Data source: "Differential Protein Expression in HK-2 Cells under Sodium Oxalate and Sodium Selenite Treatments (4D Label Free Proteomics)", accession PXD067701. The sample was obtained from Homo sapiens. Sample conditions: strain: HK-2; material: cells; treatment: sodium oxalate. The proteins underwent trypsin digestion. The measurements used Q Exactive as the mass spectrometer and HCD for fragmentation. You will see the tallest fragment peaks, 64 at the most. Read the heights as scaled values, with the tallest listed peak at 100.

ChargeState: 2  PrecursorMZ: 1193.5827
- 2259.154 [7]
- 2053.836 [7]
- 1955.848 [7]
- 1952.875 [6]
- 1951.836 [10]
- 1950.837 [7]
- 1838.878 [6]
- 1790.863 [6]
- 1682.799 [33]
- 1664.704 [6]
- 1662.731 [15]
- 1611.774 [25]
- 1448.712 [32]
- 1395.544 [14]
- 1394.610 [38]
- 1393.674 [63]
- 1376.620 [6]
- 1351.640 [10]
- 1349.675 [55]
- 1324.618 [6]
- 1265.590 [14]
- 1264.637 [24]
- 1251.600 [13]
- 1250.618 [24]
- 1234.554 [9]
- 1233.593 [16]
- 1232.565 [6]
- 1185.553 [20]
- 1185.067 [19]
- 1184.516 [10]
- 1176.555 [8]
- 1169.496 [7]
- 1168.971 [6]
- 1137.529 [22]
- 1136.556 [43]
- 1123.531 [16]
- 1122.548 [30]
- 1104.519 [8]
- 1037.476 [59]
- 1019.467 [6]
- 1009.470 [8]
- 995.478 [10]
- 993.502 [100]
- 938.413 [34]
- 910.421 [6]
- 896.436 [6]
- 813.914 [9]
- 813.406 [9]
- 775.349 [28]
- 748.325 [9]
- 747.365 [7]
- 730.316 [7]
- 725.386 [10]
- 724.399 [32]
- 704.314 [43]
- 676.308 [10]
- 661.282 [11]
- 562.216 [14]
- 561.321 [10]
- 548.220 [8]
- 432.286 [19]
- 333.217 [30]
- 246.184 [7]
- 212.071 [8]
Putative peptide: KDGSC[Carbamidomethyl]GVAYVVQEPGDYEVSVK [0.99]
Chemical formula: C103H160N26O37S; Theoretical neutral mass: 2385.1158 Da; Mass error: +14.7 ppm; Matched intensity: 70%; Bonds covered: 14 of 21; Protein match: Filamin-A (FLNA, P21333); Residues: 2289-2310; Species: Homo sapiens; Observed mass: 2385.151 Da; Residues the ladder does not order: K1-C5, G6-V7, G15-D16, V21-K22
Annotated peaks: 246.184 [y2] | 333.217 [y3] | 432.286 [y4] | 548.220 [b5] | 561.321 [y5] | 562.216 [internal-PGDYE] | 704.314 [b7] | 724.399 [y6] | 775.349 [b8] | 896.436 [y8] | 910.421 [a9] | 938.413 [b9] | 993.502 [y9] | 1019.467 [b10-H2O] | 1037.476 [b10] | 1104.519 [y10-H2O] | 1122.548 [y10] | 1136.556 [b11] | 1185.067 [precursor-NH3(2+)] | 1232.565 [y11-H2O] | 1233.593 [y11-NH3] | 1250.618 [y11] | 1264.637 [b12] | 1349.675 [y12] | 1376.620 [b13-NH3] | 1393.674 [b13] | 1448.712 [y13] | 1611.774 [y14] | 1662.731 [b16] | 1682.799 [y15]